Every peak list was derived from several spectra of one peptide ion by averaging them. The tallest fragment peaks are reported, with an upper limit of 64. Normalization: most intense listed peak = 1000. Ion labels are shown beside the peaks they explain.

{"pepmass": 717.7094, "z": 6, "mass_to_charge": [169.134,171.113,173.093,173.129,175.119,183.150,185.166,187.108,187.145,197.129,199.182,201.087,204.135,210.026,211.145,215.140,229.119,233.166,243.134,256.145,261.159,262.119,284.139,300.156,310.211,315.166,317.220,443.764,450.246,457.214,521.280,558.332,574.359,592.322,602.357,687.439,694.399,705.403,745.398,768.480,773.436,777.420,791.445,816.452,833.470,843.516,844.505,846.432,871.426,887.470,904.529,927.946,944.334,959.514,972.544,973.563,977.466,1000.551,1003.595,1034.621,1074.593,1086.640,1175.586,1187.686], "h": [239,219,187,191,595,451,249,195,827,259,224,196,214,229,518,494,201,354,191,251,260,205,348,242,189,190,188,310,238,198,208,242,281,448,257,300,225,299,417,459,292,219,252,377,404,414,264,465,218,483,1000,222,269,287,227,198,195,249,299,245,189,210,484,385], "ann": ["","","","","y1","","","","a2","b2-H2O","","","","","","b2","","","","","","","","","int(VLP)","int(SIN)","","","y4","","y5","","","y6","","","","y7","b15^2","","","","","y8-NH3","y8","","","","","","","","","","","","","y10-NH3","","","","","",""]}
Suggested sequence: TITPATHAISINPATGEQLSVLPWAGADDIENALQLAAAGFR (prob. 60%)

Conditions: The sample analysed here came from Escherichia coli. Fragment ions were generated by HCD.